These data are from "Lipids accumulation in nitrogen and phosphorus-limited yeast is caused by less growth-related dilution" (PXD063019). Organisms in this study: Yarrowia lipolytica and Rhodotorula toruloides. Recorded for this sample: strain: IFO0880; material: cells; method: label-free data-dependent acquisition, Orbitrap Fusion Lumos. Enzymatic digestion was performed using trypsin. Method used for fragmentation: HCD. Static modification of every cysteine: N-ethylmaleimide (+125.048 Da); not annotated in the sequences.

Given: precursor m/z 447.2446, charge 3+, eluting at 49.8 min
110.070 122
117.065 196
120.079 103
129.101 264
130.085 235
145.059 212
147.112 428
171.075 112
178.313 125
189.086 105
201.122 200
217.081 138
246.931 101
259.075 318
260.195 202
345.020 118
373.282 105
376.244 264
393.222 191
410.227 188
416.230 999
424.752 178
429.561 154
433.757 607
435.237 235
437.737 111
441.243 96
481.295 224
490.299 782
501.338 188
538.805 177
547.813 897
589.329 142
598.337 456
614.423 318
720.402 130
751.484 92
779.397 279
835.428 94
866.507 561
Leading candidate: GSTDLDHIQIIK
Conf.: 99%
Chemical formula: C58H98N16O20
Theoretical neutral mass: 1338.7143 Da
Precursor mass error: -1.8 ppm
Matched intensity: 68%
Backbone bonds with an ion: 10 of 11
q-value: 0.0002
Neutral mass: 1338.712 Da
Order taken from the database: G1-S2
Fragment matches:
- 147.112: y1+
- 260.195: y2+
- 373.282: y3+
- 501.338: y4+
- 614.423: y5+
- 751.484: y6+
- 376.244: y6++
- 866.507: y7+
- 433.757: y7++
- 490.299: y8++
- 547.813: y9++
- 598.337: y10++
- 145.059: b2+
- 129.101: y1-H2O+
- 130.085: y1-NH3+
- 424.752: y7-H2O++
- 481.295: y8-H2O++
- 538.805: y9-H2O++
- 589.329: y10-H2O++
- 117.065: a2+
- 441.243: prec-H2O+++
- 171.075: int ST-H2O
- 189.086: int ST
- 217.081: int TD
- 110.070: immonium H